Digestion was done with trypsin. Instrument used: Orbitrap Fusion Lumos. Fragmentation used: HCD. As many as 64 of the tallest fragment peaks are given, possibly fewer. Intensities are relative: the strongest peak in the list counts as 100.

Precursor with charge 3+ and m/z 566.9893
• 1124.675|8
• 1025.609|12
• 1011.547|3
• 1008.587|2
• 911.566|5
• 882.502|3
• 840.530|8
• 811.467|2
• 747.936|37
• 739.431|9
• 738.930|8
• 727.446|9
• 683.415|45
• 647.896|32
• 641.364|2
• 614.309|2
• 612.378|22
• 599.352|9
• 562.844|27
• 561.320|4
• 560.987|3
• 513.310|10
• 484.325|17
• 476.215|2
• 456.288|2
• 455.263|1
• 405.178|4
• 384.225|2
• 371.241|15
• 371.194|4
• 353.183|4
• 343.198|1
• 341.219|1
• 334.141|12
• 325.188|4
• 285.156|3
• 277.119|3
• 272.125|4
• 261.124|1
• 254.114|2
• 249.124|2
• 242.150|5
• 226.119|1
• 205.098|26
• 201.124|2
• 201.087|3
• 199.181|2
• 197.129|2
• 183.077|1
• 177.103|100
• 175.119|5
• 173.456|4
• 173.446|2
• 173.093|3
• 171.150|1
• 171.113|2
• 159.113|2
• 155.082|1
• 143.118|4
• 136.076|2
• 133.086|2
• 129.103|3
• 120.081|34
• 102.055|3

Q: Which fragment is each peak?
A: {"y1 +R": 175.12, "y3 +PV": 371.24, "y4 +I": 484.33, "y5 +D": 599.35, "y6 +K": 727.45, "y7 +L": 840.53, "y8 +A": 911.57, "y8++": 456.29, "y9 +N": 1025.61, "y9++": 513.31, "y10 +V": 1124.68, "y10++": 562.84, "y11++ +V": 612.38, "y12++ +A": 647.90, "y13++ +A": 683.42, "y14++ +E": 747.94, "b2 +GF": 205.10, "b3 +E": 334.14, "b4 +A": 405.18, "b5 +A": 476.22, "y9-NH3": 1008.59, "y14-H2O++": 738.93, "a2": 177.10, "p-H2O+++": 560.99, "p-NH3+++": 561.32, "AV-CO internal": 143.12, "AV internal": 171.11, "EA-CO internal": 173.09, "EA-H2O internal": 183.08, "PV internal": 197.13, "EA internal": 201.09, "AAV internal": 242.15, "FE-CO internal": 249.12, "EAA-H2O internal": 254.11, "EAA internal": 272.13, "FE internal": 277.12, "VNA internal": 285.16, "AAVV internal": 341.22, "EAAV internal": 371.19, "AVVN internal": 384.23, "imm E": 102.06, "imm F": 120.08, "y14-H2O++ isotope": 739.43}

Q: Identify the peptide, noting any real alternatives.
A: GFEAAVVNALKDIPVR - confident

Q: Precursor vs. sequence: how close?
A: Expected m/z 566.9894; deviation -0.2 ppm.

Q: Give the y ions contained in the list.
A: y1, y3, y4, y5, y6, y7, y8, y9, y10, y11, y12, y13 and y14.